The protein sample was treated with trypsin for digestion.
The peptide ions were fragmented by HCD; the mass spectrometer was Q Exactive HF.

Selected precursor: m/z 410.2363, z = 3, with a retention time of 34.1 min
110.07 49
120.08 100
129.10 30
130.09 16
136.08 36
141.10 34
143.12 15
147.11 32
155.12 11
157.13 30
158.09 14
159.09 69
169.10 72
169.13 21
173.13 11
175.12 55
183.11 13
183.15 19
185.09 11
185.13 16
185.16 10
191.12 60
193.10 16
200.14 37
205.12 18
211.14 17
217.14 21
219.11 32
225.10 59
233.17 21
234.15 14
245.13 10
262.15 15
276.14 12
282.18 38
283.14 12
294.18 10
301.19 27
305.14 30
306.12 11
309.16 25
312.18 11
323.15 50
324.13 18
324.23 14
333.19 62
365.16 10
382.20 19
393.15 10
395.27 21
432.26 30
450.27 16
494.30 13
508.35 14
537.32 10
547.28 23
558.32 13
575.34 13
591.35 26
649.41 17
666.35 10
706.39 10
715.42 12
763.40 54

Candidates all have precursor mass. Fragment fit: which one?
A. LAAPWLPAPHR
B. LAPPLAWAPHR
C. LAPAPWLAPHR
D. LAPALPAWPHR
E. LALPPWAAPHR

Select D (LAPALPAWPHR). Per candidate, the matched b and y ions number 4 for A, 6 for B, 6 for C, 8 for D and 5 for E.

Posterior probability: 99%
Fragment annotation:
mz,ion
175.12,y1+
312.18,y2+
205.12,y3++
666.35,y5+
763.40,y6+
382.20,y6++
185.13,b2+
282.18,b3+
158.09,y1-NH3+
157.13,a2+
450.27,internal-PALPA
110.07,imm H
159.09,imm W